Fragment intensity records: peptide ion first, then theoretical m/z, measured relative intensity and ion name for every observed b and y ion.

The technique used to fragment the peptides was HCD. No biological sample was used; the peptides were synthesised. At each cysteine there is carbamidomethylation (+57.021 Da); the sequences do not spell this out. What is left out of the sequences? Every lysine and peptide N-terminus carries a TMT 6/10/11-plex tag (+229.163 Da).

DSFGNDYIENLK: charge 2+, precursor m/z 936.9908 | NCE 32
BEGIN PEAKS
345.197 : 95 (b1)
376.276 : 80 (y1)
432.229 : 27 (b2)
489.360 : 25 (y2)
579.298 : 23 (b3)
603.403 : 46 (y3)
636.319 : 10 (b4)
732.445 : 46 (y4)
750.362 : 15 (b5)
845.529 : 19 (y5)
865.389 : 100 (b6)
1008.593 : 64 (y6)
1028.452 : 39 (b7)
1123.620 : 13 (y7)
1141.536 : 29 (b8)
1237.663 : 7 (y8)
1270.579 : 30 (b9)
1294.684 : 24 (y9)
1384.622 : 25 (b10)
1441.752 : 12 (y10)
1497.706 : 17 (b11)
1528.785 : 46 (y11)
END PEAKS

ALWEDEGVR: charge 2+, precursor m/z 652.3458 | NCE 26
BEGIN PEAKS
175.119 : 13 (y1)
301.207 : 11 (b1)
331.209 : 25 (y3)
414.291 : 9 (b2)
460.251 : 100 (y4)
575.278 : 12 (y5)
600.371 : 3 (b3)
729.413 : 15 (b4)
844.440 : 100 (b5)
890.400 : 13 (y7)
973.483 : 23 (b6)
1003.484 : 13 (y8)
1030.504 : 14 (b7)
1129.573 : 11 (b8)
END PEAKS

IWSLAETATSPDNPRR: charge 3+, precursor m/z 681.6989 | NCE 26
BEGIN PEAKS
175.119 : 13 (y1)
214.640 : 4 (y3^2)
271.662 : 100 (y4^2)
343.254 : 8 (b1)
377.701 : 5 (y6^2)
421.217 : 3 (y7^2)
428.273 : 2 (y3)
471.741 : 3 (y8^2)
529.334 : 2 (b2)
557.784 : 21 (y10^2)
616.366 : 2 (b3)
729.450 : 4 (b4)
754.395 : 5 (y6)
757.882 : 3 (y14^2)
800.487 : 5 (b5)
841.427 : 3 (y7)
850.921 : 16 (y15^2)
929.529 : 12 (b6)
934.989 : 19 (b15^2)
942.475 : 4 (y8)
1030.577 : 3 (b7)
1101.614 : 4 (b8)
1501.774 : 22 (b12)
END PEAKS

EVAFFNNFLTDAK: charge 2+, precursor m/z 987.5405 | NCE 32
BEGIN PEAKS
359.213 : 41 (b1)
376.276 : 30 (y1)
447.313 : 100 (y2)
458.281 : 43 (b2)
529.318 : 50 (b3)
562.340 : 22 (y3)
663.387 : 30 (y4)
676.387 : 44 (b4)
776.472 : 22 (y5)
823.455 : 26 (b5)
923.540 : 14 (y6)
937.498 : 20 (b6)
1037.583 : 16 (y7)
1051.541 : 17 (b7)
1151.626 : 26 (y8)
1198.609 : 19 (b8)
1298.694 : 29 (y9)
1311.693 : 14 (b9)
1412.741 : 7 (b10)
1445.763 : 21 (y10)
1516.800 : 23 (y11)
1527.768 : 35 (b11)
1598.805 : 8 (b12)
1615.868 : 11 (y12)
END PEAKS